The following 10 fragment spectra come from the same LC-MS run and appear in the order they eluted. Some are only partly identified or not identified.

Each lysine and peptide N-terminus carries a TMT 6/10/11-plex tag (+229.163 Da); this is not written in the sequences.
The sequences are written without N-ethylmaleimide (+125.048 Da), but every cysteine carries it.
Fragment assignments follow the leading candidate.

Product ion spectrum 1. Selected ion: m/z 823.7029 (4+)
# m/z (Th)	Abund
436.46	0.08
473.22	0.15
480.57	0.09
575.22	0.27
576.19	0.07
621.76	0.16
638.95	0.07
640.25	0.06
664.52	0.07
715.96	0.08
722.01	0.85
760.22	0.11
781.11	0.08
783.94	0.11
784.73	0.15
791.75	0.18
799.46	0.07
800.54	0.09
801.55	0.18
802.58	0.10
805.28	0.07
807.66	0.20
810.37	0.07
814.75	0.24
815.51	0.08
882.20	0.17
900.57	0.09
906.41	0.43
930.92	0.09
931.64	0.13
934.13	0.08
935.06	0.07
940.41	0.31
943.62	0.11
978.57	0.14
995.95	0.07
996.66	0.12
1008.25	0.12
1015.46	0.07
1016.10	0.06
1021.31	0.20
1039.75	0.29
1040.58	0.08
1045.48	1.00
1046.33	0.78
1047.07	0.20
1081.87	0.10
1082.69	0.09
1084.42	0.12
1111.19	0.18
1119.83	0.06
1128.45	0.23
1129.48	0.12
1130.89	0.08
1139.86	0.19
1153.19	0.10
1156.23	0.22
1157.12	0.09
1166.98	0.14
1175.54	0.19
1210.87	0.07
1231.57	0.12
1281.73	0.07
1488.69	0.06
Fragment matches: 473.22 -> y2 +PK | 638.95 -> y7²⁺ | 882.20 -> y9²⁺ +KE | 931.64 -> y10²⁺ +V | 995.95 -> y11²⁺ +E | 664.52 -> y11³⁺ | 1047.07 -> y12²⁺ +T | 1081.87 -> y13²⁺ +A | 722.01 -> y13³⁺ | 1139.86 -> y14²⁺ +D | 760.22 -> y14³⁺ | 1175.54 -> y15²⁺ +A | 783.94 -> y15³⁺ | 1210.87 -> y16²⁺ +A | 807.66 -> y16³⁺ | 906.41 -> y19³⁺ +PQA | 575.22 -> b3 +ESE | 1128.45 -> b9 | 943.62 -> b14²⁺ | 1008.25 -> b15²⁺ +E | 1231.57 -> b19²⁺ | 940.41 -> b20³⁺ +K | 576.19 -> b3 M+1 | 1129.48 -> b9 M+1
Top candidate: ESEPQAAADATEVKESTEEKPK isolated at M+1 - 75%; or ESEPQ(+0.98)AAADATEVKESTEEKPK - 10%
Deamidation and a 13C precursor both add about 1 Da.
Protein's organism: Mus musculus; Precursor neutral mass: 3290.782 Da (M+1 peak)

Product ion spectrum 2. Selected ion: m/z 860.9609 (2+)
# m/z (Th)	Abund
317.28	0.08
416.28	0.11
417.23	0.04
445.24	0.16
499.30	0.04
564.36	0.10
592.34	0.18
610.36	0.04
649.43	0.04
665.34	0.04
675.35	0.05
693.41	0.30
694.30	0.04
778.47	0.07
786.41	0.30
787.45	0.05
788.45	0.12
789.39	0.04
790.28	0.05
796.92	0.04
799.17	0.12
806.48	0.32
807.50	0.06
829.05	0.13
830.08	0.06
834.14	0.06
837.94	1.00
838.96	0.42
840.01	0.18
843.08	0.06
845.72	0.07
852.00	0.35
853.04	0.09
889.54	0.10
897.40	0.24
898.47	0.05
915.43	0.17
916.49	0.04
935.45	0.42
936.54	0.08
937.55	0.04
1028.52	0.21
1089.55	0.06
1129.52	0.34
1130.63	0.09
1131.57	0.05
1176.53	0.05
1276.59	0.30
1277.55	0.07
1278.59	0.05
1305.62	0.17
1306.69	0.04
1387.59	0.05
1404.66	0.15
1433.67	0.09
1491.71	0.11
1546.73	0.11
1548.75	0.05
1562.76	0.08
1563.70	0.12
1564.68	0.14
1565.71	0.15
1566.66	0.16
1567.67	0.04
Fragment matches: 416.28 -> y3 +QIR | 786.41 -> y7 | 915.43 -> y8 +T(+27.99) | 1028.52 -> y9 +I | 1129.52 -> y10 +T | 1276.59 -> y11 +F | 1404.66 -> y12 +Q | 317.28 -> b1 +S | 445.24 -> b2 +Q | 592.34 -> b3 +F | 693.41 -> b4 +T | 806.48 -> b5 +I | 935.45 -> b6 +T(+27.99) | 1089.55 -> b8 +PG | 1176.53 -> b9 +S | 1305.62 -> b10 +E | 1433.67 -> b11 +Q | 1546.73 -> b12 +I | 897.40 -> y8-H2O | 1387.59 -> y12-NH3 | 675.35 -> b4-H2O | 788.45 -> b5-H2O | 564.36 -> a3 | 665.34 -> a4 | 778.47 -> a5 | 852.00 -> p-H2O²⁺ | 694.30 -> b4 M+1 | 787.45 -> y7 M+1 | 807.50 -> b5 M+1 | 916.49 -> y8 M+1 | 936.54 -> b6 M+1 | 1130.63 -> y10 M+1 | 1277.55 -> y11 M+1 | 1306.69 -> b10 M+1
Top candidate: SQFTIT(+27.99)PGSEQIR - 90%
Explained intensity: 58%; Cleavages seen: 11 of 12; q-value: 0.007; Protein's organism: Mus musculus; Precursor neutral mass: 1719.907 Da

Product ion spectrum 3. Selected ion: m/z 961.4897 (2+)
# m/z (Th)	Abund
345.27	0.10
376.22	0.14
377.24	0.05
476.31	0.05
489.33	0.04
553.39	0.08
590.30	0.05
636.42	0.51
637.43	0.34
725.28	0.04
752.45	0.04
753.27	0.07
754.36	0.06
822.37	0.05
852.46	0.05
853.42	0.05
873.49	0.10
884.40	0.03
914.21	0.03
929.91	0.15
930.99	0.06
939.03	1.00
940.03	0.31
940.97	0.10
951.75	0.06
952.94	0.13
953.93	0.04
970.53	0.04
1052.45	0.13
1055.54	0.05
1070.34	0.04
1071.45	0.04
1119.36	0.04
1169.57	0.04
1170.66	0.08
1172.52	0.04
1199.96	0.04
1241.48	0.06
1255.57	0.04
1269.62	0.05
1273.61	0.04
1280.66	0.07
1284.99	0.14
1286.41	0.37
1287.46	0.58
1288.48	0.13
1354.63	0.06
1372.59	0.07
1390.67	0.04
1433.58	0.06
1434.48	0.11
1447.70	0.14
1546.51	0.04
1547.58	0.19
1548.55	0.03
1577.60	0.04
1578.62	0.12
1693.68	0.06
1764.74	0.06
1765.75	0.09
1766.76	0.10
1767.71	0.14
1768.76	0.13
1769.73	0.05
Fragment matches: 376.22 -> y1 +K | 489.33 -> y2 +I | 636.42 -> y3 +F | 852.46 -> y5 +TD | 1169.57 -> y8 +ST(+27.99)T | 1577.60 -> y12 | 345.27 -> b1 +D | 476.31 -> b2 +M | 590.30 -> b4 +GG | 753.27 -> b5 +Y | 1070.34 -> b8 +ST(+27.99)T | 1286.41 -> b10 +TD | 1433.58 -> b11 +F | 1546.51 -> b12 +I | 1372.59 -> y10-NH3 | 822.37 -> b6-H2O | 1052.45 -> b8-H2O | 725.28 -> a5
Top candidate: DMGGYST(+27.99)TTDFIK - 55%; or DMGGYSTT(+27.99)TDFIK - 25%; or DMGGYS(+27.99)TTTDFIK - 10%
Too few site-determining ions to place the modification firmly.
Protein's organism: Mus musculus; Precursor neutral mass: 1920.965 Da

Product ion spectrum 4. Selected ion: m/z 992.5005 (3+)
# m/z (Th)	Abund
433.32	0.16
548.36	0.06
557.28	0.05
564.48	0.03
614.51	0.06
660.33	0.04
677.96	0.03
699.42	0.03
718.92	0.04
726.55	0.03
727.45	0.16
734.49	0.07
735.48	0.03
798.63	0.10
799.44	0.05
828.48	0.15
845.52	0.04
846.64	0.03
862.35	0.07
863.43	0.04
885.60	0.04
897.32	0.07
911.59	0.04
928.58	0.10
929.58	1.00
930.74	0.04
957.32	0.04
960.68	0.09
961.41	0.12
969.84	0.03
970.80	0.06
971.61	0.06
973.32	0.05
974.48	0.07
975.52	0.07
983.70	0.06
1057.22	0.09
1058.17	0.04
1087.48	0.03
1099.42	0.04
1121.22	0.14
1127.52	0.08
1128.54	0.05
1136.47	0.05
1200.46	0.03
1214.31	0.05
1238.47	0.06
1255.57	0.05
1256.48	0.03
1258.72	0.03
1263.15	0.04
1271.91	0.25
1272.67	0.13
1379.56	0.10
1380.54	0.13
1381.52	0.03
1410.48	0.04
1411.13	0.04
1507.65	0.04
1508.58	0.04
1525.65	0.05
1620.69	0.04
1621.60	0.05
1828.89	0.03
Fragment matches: 433.32 -> y2 +GK | 548.36 -> y3 +D | 862.35 -> y5 +QW | 1127.52 -> y7 +HQ | 564.48 -> y7²⁺ | 1255.57 -> y8 +Q | 677.96 -> y9²⁺ +V | 798.63 -> y12²⁺ +GAL | 660.33 -> b4 | 1136.47 -> b7 +CTF | 1379.56 -> b9 +QD | 718.92 -> b10²⁺ +G | 1507.65 -> b11 +A | 1620.69 -> b12 +L | 1057.22 -> b16²⁺ | 1121.22 -> b17²⁺ +Q | 1214.31 -> b18²⁺ +W | 1271.91 -> b19²⁺ +D | 1238.47 -> y8-NH3 | 961.41 -> a6 | 863.43 -> y5 M+1 | 1128.54 -> y7 M+1 | 1256.48 -> y8 M+1 | 1508.58 -> b11 M+1
Top candidate: TETVCTFQDGALVQHQQWDGK isolated at M+1 - 85%
Explained intensity: 35%; Cleavages seen: 12 of 20; Protein's organism: Mus musculus; Precursor neutral mass: 2974.480 Da (M+1 peak)

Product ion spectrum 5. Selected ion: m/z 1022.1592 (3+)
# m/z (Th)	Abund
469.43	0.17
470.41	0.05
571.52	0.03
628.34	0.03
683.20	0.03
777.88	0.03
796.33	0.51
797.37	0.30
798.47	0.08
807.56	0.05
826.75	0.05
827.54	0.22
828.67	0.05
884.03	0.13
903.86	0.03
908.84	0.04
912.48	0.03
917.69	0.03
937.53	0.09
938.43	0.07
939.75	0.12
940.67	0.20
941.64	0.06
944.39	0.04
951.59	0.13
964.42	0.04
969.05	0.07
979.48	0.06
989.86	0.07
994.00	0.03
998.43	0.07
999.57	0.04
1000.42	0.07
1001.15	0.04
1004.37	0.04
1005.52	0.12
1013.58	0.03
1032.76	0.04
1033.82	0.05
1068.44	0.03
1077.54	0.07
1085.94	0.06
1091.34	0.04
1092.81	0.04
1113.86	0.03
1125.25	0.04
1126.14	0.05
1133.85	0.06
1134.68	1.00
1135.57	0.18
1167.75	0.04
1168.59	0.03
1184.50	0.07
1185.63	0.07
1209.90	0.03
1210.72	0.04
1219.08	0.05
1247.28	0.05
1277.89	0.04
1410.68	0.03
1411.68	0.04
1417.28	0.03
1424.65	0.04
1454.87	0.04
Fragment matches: 796.33 -> y7 | 998.43 -> y9 +SD | 1184.50 -> y10 +W | 1410.68 -> y12 +LL | 628.34 -> b3 +NRQ | 937.53 -> b6 +PPD | 469.43 -> b6²⁺ | 939.75 -> b14²⁺ | 797.37 -> y7 M+1 | 999.57 -> y9 M+1
Top candidate: NRQPPDSGPMCDLLWSDPQPQNGR isolated at M+2 - 60%; or N(+0.98)RQPPDSGPMCDLLWSDPQPQNGR isolated at M+1 - 20%
Deamidation and a 13C precursor both add about 1 Da.
Precursor neutral mass: 3063.456 Da (M+2 peak)

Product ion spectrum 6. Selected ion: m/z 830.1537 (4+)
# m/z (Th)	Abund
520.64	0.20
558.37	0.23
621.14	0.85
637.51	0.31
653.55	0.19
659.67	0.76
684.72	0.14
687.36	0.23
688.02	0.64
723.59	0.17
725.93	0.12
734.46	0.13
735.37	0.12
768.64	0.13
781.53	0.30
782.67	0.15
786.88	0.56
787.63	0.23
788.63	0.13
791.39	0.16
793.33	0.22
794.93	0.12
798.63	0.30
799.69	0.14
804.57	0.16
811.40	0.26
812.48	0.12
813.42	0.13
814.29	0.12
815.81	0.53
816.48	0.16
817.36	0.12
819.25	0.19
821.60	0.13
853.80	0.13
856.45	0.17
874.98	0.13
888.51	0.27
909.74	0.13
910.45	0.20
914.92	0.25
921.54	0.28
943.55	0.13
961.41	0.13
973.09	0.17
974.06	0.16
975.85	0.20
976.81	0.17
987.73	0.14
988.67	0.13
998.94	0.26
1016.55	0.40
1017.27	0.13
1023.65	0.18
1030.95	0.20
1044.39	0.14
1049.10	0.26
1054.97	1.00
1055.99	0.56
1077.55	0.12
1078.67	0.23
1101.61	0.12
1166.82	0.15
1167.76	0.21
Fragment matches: -
Top candidate: unknown
Precursor neutral mass: 3316.586 Da

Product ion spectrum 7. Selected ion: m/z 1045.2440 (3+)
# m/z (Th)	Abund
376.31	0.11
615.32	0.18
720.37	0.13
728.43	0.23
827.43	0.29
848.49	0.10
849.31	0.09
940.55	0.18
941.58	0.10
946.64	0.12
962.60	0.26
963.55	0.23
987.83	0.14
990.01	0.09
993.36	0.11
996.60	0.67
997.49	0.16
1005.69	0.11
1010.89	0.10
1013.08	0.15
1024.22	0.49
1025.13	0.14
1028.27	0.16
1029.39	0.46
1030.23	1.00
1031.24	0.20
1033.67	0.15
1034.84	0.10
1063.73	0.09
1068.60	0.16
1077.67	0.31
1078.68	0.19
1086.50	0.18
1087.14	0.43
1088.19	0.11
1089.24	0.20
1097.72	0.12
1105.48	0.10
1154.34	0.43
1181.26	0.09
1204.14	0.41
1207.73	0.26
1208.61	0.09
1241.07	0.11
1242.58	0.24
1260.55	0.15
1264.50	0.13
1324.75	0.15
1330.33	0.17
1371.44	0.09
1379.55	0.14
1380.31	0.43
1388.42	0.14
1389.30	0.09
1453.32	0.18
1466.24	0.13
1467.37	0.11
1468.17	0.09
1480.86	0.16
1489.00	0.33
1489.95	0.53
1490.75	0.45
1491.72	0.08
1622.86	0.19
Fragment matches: 376.31 -> y1 +K | 720.37 -> y4 +NMV | 962.60 -> y6 +IE | 1077.67 -> y7 +D | 946.64 -> y13²⁺ | 990.01 -> y14²⁺ +S | 1033.67 -> y15²⁺ +S | 1097.72 -> y16²⁺ +Q | 1154.34 -> y17²⁺ +I | 1204.14 -> y18²⁺ +V | 1260.55 -> y19²⁺ +I | 1388.42 -> y21²⁺ +QQ | 615.32 -> b3 +EQQ | 728.43 -> b4 +I | 827.43 -> b5 +V | 940.55 -> b6 +I | 1068.60 -> b7 +Q | 1242.58 -> b9 +SS | 1029.39 -> b15²⁺ | 1086.50 -> b16²⁺ +D | 1207.73 -> b18²⁺ +IE | 1330.33 -> b20²⁺ +NM | 941.58 -> b6 M+1 | 1078.68 -> y7 M+1
Top candidate: EQQIVIQSSGGLS(+27.99)KDDIENMVK - 75%; or EQQIVIQSS(+27.99)GGLSKDDIENMVK - 5%
Too few site-determining ions to place the modification firmly.
Precursor neutral mass: 3132.710 Da

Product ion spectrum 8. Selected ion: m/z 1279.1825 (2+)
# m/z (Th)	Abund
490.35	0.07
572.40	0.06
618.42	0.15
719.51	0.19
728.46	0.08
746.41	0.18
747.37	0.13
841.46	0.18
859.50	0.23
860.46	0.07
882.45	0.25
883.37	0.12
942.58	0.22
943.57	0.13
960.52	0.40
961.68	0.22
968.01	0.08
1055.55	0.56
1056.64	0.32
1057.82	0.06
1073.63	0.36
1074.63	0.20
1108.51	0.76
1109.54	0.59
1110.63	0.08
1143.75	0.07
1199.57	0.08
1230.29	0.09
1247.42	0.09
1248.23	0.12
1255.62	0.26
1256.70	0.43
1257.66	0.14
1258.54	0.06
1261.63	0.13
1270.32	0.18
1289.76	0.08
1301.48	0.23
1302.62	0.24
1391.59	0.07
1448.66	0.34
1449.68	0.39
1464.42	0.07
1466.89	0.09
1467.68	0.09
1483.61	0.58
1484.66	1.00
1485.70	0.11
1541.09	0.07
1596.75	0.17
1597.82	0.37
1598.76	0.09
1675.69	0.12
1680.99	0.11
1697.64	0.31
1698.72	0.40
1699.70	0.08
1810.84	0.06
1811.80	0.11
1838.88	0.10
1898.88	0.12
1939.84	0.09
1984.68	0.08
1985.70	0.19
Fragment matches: 490.35 -> y2 +NK | 618.42 -> y4 +GA | 719.51 -> y5 +T | 882.45 -> y6 +Y | 1108.51 -> y8 +PE | 1255.62 -> y9 +F | 1483.61 -> y10 +C | 1596.75 -> y11 +I | 1697.64 -> y12 +T | 1810.84 -> y13 +L | 572.40 -> b3 +ITQ | 746.41 -> b5 +SS | 859.50 -> b6 +L | 960.52 -> b7 +T | 1073.63 -> b8 +I | 1448.66 -> b10 +CF | 728.46 -> b5-H2O | 841.46 -> b6-H2O | 942.58 -> b7-H2O | 1055.55 -> b8-H2O | 860.46 -> b6 M+1 | 883.37 -> y6 M+1 | 961.68 -> b7 M+1 | 1056.64 -> b8-H2O M+1 | 1074.63 -> b8 M+1 | 1109.54 -> y8 M+1 | 1449.68 -> b10 M+1 | 1698.72 -> y12 M+1
Top candidate: ITQSSLTICFPEYTGANK isolated at M+1 - 99%
Explained intensity: 59%; Cleavages seen: 11 of 17; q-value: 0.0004; Protein's organism: Mus musculus; Precursor neutral mass: 2556.350 Da (M+1 peak)

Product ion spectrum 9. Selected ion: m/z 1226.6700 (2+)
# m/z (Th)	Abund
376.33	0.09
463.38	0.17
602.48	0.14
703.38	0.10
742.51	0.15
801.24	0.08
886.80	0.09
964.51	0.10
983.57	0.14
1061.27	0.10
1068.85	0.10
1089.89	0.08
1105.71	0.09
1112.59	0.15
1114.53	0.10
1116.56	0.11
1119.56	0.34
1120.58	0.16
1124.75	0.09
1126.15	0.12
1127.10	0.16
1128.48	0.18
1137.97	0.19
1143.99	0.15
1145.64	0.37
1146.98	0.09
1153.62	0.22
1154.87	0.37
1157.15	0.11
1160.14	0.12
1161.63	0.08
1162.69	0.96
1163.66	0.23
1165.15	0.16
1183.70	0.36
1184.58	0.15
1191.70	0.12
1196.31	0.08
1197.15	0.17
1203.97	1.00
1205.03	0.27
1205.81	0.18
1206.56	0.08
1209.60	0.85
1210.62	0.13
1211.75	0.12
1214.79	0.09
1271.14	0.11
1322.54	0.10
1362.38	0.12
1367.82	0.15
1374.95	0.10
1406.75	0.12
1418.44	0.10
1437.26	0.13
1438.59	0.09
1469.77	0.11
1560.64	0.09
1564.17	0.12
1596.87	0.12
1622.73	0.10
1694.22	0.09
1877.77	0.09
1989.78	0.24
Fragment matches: 376.33 -> y1 +K | 463.38 -> y2 +S | 983.57 -> y6 | 1153.62 -> y8 +GI | 1622.73 -> y12 | 1061.27 -> y17²⁺ | 742.51 -> b5 | 886.80 -> b7 +SG | 1114.53 -> b8 +C | 1209.60 -> b9-H2O
Top candidate: TLLQGSGCLAGIYLEDSK isolated at M+1 - 99%
Explained intensity: 17%; Cleavages seen: 9 of 17; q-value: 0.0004; Protein's organism: Mus musculus; Precursor neutral mass: 2451.325 Da (M+1 peak)

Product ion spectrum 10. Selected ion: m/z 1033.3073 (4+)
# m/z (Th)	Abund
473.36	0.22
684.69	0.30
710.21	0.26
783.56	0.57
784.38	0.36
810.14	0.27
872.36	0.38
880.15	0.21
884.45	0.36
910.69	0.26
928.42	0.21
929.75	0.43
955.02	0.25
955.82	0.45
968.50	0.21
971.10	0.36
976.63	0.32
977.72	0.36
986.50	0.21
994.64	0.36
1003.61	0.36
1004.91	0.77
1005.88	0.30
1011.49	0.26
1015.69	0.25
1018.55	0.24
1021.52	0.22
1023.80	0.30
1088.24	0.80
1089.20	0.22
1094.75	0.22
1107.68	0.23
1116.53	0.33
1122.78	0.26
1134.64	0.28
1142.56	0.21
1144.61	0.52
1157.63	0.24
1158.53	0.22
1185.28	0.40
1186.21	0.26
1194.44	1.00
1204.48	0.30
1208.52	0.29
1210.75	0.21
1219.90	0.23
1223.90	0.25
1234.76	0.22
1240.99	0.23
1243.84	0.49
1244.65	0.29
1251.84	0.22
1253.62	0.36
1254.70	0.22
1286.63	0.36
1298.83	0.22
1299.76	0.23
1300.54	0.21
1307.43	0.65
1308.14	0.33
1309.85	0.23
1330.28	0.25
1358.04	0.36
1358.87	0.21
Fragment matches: 473.36 -> y2 +PK | 1134.64 -> y8 | 710.21 -> y10²⁺ +HF | 810.14 -> y12²⁺ +LS | 1088.24 -> y16²⁺ | 1144.61 -> y17²⁺ +L | 1194.44 -> y18²⁺ +V | 1243.84 -> y19²⁺ +V | 1308.14 -> y20²⁺ +Q | 872.36 -> y20³⁺ | 1358.04 -> y21²⁺ +T | 1116.53 -> y27³⁺ | 783.56 -> b6 | 884.45 -> b7 +T | 1157.63 -> b10 +GTD | 1286.63 -> b11 +E | 1219.90 -> b31³⁺ | 784.38 -> b6 M+1 | 1158.53 -> b10 M+1
Top candidate: AVGNIVTGTDEQTQVVLNCDVLSHFPNLLSHPK isolated at M+1 - 98%
Explained intensity: 37%; Cleavages seen: 14 of 32; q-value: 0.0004; Protein's organism: Mus musculus; Precursor neutral mass: 4129.200 Da (M+1 peak)

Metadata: Sample species: Mus musculus. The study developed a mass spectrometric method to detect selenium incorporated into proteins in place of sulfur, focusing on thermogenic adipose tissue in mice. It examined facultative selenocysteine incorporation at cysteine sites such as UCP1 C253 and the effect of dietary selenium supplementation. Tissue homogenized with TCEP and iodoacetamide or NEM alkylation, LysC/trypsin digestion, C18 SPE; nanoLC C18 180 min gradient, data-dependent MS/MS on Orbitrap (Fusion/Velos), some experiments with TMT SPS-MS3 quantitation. Proteolysis: trypsin. The mass spectrometer used was LTQ Orbitrap Velos, with CID as the fragmentation method. MS2 resolution: low (0.5 m/z tolerance).